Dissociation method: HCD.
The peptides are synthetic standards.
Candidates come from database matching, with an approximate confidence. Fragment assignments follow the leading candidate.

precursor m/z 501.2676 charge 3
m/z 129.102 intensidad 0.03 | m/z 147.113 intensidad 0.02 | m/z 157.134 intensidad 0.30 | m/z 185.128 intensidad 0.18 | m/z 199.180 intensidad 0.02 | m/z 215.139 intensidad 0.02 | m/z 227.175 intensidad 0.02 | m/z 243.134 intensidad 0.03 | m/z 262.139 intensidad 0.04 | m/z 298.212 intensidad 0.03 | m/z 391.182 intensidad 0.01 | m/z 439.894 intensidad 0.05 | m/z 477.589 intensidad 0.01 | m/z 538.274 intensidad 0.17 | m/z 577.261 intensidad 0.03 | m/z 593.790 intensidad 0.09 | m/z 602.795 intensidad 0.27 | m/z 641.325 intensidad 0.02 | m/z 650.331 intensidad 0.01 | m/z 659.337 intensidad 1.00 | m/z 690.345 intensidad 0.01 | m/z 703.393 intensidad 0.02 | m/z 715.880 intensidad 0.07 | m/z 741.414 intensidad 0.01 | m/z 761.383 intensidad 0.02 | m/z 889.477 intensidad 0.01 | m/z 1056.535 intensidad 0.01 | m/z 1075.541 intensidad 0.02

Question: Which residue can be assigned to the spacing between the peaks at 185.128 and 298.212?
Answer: Taking the difference yields 113.084, in agreement with leucine or isoleucine (L/I), residue mass 113.084.

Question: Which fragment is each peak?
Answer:
- 147.113: y1 +K
- 262.139: y2 +D
- 391.182: y3 +E
- 577.261: y4 +W
- 690.345: y5 +L
- 761.383: y6 +A
- 889.477: y7 +K
- 1075.541: y9 +GE
- 538.274: y9²⁺
- 602.795: y10²⁺ +E
- 659.337: y11²⁺ +L
- 439.894: y11³⁺
- 715.880: y12²⁺ +L
- 477.589: y12³⁺
- 185.128: b2 +AL
- 298.212: b3 +L
- 741.414: b7
- 129.102: y1-H2O
- 593.790: y10-H2O²⁺
- 650.331: y11-H2O²⁺
- 157.134: a2
- 199.180: internal LL-CO
- 215.139: internal LE-CO
- 227.175: internal LL
- 243.134: internal LE

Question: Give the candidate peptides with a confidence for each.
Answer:
- ALLEGEKALWEDK | very high